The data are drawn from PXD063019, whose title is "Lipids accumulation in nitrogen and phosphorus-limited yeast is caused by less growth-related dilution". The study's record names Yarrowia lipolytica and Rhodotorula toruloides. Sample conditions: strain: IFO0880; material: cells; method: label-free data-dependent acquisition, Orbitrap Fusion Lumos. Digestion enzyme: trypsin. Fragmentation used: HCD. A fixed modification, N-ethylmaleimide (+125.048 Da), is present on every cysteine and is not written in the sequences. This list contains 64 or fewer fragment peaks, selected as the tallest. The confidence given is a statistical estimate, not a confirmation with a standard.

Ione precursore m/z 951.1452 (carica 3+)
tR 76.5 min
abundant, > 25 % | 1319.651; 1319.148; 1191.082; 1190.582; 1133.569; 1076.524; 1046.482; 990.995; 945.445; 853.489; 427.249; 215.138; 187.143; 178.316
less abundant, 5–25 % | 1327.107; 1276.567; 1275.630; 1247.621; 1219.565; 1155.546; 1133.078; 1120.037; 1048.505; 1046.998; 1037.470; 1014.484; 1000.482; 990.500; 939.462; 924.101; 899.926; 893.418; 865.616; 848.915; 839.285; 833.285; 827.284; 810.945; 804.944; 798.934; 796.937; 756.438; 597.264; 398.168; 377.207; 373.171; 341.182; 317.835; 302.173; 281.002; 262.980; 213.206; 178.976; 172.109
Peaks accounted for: 756.438 = y7; 853.489 = y8 +P; 427.249 = y8++; 796.937 = y15++; 990.500 = y18++ +EEE; 1076.524 = y20++ +GD; 1133.078 = y21++ +L; 1190.582 = y22++ +D; 1275.630 = y24++ +GL; 1319.148 = y25++ +S; 215.138 = b2 +TL; 302.173 = b3 +S; 893.418 = b17++; 1048.505 = b20++ +NVP; 341.182 = b4-H2O; 187.143 = a2; 373.171 = internal-SGLD; 990.995 = y18++ iso1; 1191.082 = y22++ iso1; 1319.651 = y25++ iso1
Top hit: TLSGLDLGDEEERPMAANVPPLGLSNR 90%
Calculated mass: 2850.4182 Da
Error: -1.5 ppm
Intensity explained: 56%
Order taken from the database: T1-L2, G4-L5, G8-D9, R13-A17, N18-V19, P21-R27